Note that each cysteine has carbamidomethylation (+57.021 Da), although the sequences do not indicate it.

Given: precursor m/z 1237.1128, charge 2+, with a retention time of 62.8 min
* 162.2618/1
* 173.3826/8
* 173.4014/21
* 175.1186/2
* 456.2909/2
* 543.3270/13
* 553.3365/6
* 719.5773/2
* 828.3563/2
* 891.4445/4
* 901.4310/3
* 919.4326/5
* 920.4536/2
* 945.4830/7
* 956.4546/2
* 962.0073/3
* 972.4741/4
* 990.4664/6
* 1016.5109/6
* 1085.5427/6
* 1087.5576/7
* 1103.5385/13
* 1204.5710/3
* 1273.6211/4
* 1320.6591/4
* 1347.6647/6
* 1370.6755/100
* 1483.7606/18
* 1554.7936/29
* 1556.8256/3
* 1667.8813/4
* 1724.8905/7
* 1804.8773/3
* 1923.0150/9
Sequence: YGWGSPTGIALPGEAAGMVDSPALR (prob. 0.99)
Elemental formula: C110H169N29O34S
Precursor error: +0.1 ppm
Share of listed intensity explained: 79%
Bond coverage: 13 of 24
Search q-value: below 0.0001
Organism: Ferrimicrobium acidiphilum
Residues whose order the peaks leave open: Y1-S5, P6-T7, G13-E14, G17-D20, P22-L24
Peaks accounted for:
* 162.2618/1 (?)
* 173.3826/8 (?)
* 173.4014/21 (?)
* 175.1186/2 (y1+)
* 456.2909/2 (y4+)
* 543.3270/13 (y5+)
* 553.3365/6 (int. PTGIAL)
* 719.5773/2 (?)
* 828.3563/2 (?)
* 891.4445/4 (?)
* 901.4310/3 (b9-H2O+)
* 919.4326/5 (b9+)
* 920.4536/2 (?)
* 945.4830/7 (y9+)
* 956.4546/2 (?)
* 962.0073/3 (y20++)
* 972.4741/4 (?)
* 990.4664/6 (b10+)
* 1016.5109/6 (y10+)
* 1085.5427/6 (b11-H2O+)
* 1087.5576/7 (y11+)
* 1103.5385/13 (b11+)
* 1204.5710/3 (?)
* 1273.6211/4 (y13+)
* 1320.6591/4 (?)
* 1347.6647/6 (?)
* 1370.6755/100 (y14+)
* 1483.7606/18 (y15+)
* 1554.7936/29 (y16+)
* 1556.8256/3 (?)
* 1667.8813/4 (y17+)
* 1724.8905/7 (y18+)
* 1804.8773/3 (?)
* 1923.0150/9 (y20+)

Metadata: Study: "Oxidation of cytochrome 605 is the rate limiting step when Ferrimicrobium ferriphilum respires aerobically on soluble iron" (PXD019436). The sample derives from Ferrimicrobium acidiphilum DSM 19497. The sample: run type: fraction series; strain: DSM 19497; material: cells; fraction: basic reverse phase fraction 01. Digestion of the proteins employed trypsin. Spectra were recorded on Orbitrap Fusion using HCD fragmentation.